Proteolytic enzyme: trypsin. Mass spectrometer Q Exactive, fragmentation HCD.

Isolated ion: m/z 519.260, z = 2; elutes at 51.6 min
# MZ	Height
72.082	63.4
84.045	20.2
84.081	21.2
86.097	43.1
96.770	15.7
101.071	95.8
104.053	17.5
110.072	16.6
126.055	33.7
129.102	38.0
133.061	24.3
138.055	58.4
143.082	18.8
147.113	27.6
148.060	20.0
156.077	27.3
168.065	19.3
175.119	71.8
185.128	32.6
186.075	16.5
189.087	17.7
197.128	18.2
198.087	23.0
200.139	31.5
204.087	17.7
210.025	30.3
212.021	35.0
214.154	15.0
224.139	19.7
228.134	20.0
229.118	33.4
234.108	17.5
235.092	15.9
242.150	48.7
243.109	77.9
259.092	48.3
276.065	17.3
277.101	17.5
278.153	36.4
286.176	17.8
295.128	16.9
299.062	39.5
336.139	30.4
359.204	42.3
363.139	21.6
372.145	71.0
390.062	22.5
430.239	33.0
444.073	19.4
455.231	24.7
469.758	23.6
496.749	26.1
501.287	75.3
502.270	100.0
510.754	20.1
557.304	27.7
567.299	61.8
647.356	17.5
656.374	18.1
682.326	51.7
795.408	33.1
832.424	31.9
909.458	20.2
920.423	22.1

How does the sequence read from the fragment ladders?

Precursor at m/z 519.260 and 2+, hence neutral mass 1036.505 Da.

Beginning at water plus a proton (19.018), read the y ions from the C-terminus:
y1 175.119: +156.101 = R
y3 359.204: +184.085 = perhaps P + S (order unknown)
y4 430.239: +71.035 = A
y5 567.299: +137.060 = H
y6 682.326: +115.027 = D
y7 795.408: +113.082 = L/I
y8 909.458: +114.050 = N
From the end of the y ladder to the whole peptide (MH+): 128.05 = A with the terminal +57.02

These singly charged ions give only part of the sequence: [+57.0215]-ANLDHA[gap 184.085]R. L stands for leucine or isoleucine, which have the same mass.

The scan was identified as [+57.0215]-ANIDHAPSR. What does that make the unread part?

Gap 184.085 -> PS (184.085)
Total: 1036.505 Da calculated, 1036.505 Da from the precursor.

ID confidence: very likely
Assignments: 86.097 [L/I immonium], 101.071 [a1], 110.072 [H immonium], 175.119 [y1], 243.109 [b2], 359.204 [y3], 430.239 [y4], 455.231 [y8^2], 567.299 [y5], 682.326 [y6], 795.408 [y7], 909.458 [y8]